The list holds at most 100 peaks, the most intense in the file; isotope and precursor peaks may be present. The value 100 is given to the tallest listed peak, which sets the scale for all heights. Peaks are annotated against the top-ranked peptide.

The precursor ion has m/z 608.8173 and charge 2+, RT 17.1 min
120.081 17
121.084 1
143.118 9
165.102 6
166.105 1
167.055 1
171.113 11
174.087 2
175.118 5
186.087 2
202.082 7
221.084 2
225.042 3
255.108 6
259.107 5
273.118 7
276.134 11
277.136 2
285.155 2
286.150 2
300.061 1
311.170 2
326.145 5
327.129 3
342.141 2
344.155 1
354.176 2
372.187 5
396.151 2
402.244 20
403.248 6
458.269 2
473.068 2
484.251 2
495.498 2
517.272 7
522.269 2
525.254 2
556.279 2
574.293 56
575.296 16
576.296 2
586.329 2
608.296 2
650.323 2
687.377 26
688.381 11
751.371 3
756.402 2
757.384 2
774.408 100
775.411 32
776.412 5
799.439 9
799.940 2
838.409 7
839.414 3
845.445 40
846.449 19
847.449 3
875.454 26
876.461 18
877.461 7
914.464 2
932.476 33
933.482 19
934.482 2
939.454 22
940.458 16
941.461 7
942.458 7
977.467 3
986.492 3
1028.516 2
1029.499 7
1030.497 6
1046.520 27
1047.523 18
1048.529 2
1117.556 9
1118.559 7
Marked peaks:
774.408,y7
574.293,y5
845.445,y8
932.476,y9
775.411,y7 13C
1046.520,y10
687.377,y6
402.244,y3
846.449,y8 13C
933.482,y9 13C
1047.523,y10 13C
575.296,y5 13C
688.381,y6 13C
171.113,b2
143.118,a2
1117.556,y11
517.272,y4
202.082,internal-NS
1118.559,y11 13C
273.118,internal-ANS
1029.499,y10-NH3
403.248,y3 13C
1030.497,y10-NH3 13C
255.108,internal-ANS-H2O
776.412,y7 13C2
372.187,b4
175.118,y1
847.449,y8 13C2
285.155,b3
186.087,internal-AN
1028.516,y10-H2O
174.087,internal-NS-CO
286.150,y2-NH3
757.384,y7-NH3
934.482,y9 13C2
1048.529,y10 13C2
756.402,y7-H2O
354.176,b4-H2O
556.279,y5-H2O
576.296,y5 13C2
344.155,internal-ANSA
ID: VANSASIGDVQR
Probability correct: 99%
Competing matches: none in contention
Chemical formula: C49H85N17O19
Calculated monoisotopic mass: 1215.6208 Da
Matched intensity: 72%
Neutral mass: 1215.620 Da
Apparently also in the isolation window: FQTSTQSIM(ox)R, charge 2, m/z 607.80; its peaks: b2 276.134, y4 522.269, y5 650.323, y6 751.371, y7 838.409, y8 939.454

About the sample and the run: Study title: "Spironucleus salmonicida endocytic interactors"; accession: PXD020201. The biological source of the sample is Spironucleus salmonicida. The study looks at the endocytic system of Giardia lamblia and related metamonads, including clathrin heavy chain (CHC) and light chain across lineages. For Spironucleus salmonicida, HA-tagged CHC interactors were identified by native (non-cross-linked) co-immunoprecipitation, with co-IPs from non-transgenic wild-type parasites as controls. Conditions of this sample: extract: native anti-HA co-immunoprecipitation eluate. The sample was digested using trypsin. The instrument in this experiment was Orbitrap Fusion Lumos.